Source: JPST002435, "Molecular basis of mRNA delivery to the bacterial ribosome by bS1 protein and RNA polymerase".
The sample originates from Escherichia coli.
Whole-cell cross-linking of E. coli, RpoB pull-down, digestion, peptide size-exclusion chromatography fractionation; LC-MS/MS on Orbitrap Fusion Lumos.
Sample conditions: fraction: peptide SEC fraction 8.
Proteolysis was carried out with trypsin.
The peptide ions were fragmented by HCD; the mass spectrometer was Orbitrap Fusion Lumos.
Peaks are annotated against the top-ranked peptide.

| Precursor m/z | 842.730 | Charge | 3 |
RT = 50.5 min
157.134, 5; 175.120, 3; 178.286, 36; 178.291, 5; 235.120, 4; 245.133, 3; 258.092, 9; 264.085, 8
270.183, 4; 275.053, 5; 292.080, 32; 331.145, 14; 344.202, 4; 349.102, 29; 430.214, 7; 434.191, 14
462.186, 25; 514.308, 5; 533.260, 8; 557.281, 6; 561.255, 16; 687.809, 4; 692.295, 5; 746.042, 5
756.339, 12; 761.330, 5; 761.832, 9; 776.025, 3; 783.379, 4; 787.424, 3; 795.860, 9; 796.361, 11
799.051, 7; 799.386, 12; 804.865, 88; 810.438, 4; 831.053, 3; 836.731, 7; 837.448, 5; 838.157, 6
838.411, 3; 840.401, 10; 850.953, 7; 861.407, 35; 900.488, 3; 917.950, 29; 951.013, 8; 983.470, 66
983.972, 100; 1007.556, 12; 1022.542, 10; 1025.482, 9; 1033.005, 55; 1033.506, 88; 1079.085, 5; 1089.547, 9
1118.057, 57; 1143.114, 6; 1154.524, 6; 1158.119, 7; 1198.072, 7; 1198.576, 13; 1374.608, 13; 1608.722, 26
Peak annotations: {"y1 +R": 175.120, "y5": 557.281, "y7 +PE": 783.379, "y8 +G": 840.401, "y10 +GQ": 1025.482, "y11 +E": 1154.524, "y13 +GY": 1374.608, "y13++": 687.809, "y14++ +H": 756.339, "y15 +P": 1608.722, "y15++": 804.865, "y16++ +L": 861.407, "y17++ +L": 917.950, "y18++ +M": 983.470, "y19++ +V": 1033.005, "y20++ +L": 1089.547, "y21++ +G": 1118.057, "y22++ +C[+57.0215]": 1198.072, "y22+++": 799.051, "b2 +MC[+57.0215]": 292.080, "b3 +G": 349.102, "b4 +L": 462.186, "b5 +V": 561.255, "b6 +M": 692.295, "y15-H2O++": 795.860, "a2": 264.085, "a4": 434.191, "a5": 533.260, "prec-H2O+++": 836.731, "int(PH)": 235.120, "int(ML)": 245.133, "int(GLV)": 270.183, "int(C[+57.0215]GL)": 331.145, "int(LVM)": 344.202, "int(C[+57.0215]GLV)": 430.214, "y15-H2O++ iso1": 796.361, "y22+++ iso1": 799.386, "y18++ iso1": 983.972, "y19++ iso1": 1033.506, "y22++ iso1": 1198.576}
Peptide: MC[+57.0215]GLVMLLPHGYEGQGPEHSSAR 99%
Chemical formula: C107H168N32O33S3; Theoretical neutral mass: 2525.1614 Da; Matched intensity: 84%; From protein: 2-oxoglutarate dehydrogenase E1 component (sucA, P0AFG5); Protein positions: 711-733; Taxon: Escherichia coli; Residues the ladder does not order: G11-Y12, G14-Q15, P17-E18, H19-A22